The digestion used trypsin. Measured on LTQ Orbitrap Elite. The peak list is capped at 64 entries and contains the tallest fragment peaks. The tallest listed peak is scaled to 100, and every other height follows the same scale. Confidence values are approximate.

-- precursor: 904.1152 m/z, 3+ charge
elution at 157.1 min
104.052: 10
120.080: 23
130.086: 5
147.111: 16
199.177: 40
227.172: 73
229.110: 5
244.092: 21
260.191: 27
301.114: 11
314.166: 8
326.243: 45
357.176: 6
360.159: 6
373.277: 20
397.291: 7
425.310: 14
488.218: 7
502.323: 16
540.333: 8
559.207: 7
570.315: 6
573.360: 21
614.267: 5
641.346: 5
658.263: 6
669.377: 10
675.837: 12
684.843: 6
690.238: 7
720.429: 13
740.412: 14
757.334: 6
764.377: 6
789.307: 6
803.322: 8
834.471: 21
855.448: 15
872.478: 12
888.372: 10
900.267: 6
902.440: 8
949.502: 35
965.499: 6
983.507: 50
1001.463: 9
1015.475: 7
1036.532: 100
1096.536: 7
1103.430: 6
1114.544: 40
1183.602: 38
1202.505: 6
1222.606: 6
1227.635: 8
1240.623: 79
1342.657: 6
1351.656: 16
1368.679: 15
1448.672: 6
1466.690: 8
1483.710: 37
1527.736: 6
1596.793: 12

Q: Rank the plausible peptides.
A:
- LLVVDEADQMLDQGFSDNFAEILK (confidence 0.99)

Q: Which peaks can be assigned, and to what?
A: y1 = 147.111 | y3 = 373.277 | y4 = 502.323 | y5 = 573.360 | y6 = 720.429 | y7 = 834.471 | y8 = 949.502 | y9 = 1036.532 | y10 = 1183.602 | y11 = 1240.623 | y12 = 1368.679 | y12^2 = 684.843 | y13 = 1483.710 | y14 = 1596.793 | b2 = 227.172 | b3 = 326.243 | b4 = 425.310 | b5 = 540.333 | b6 = 669.377 | b7 = 740.412 | b8 = 855.448 | b9 = 983.507 | b10 = 1114.544 | b11 = 1227.635 | b12 = 1342.657 | b14 = 1527.736 | y1-NH3 = 130.086 | y11-H2O = 1222.606 | y12-NH3 = 1351.656 | y12-H2O^2 = 675.837 | y13-NH3 = 1466.690 | b9-H2O = 965.499 | b10-H2O = 1096.536 | a2 = 199.177 | int(DQ) = 244.092 | int(DQG) = 301.114 | int(LDQ) = 357.176 | int(MLD) = 360.159 | int(DQML) = 488.218 | imm M = 104.052 | imm F = 120.080

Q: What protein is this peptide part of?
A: RNA helicase (POCTA_138.1.T0180329, A0A8S1T1Y6, Paramecium octaurelia), residues 304 to 327; the same sequence is also encoded elsewhere (other genes: 6).

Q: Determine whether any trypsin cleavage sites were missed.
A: No, none.

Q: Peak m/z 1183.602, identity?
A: What appears at m/z 1183.602 is y10, namely the last 10 residues (FSDNFAEILK), charge 1+.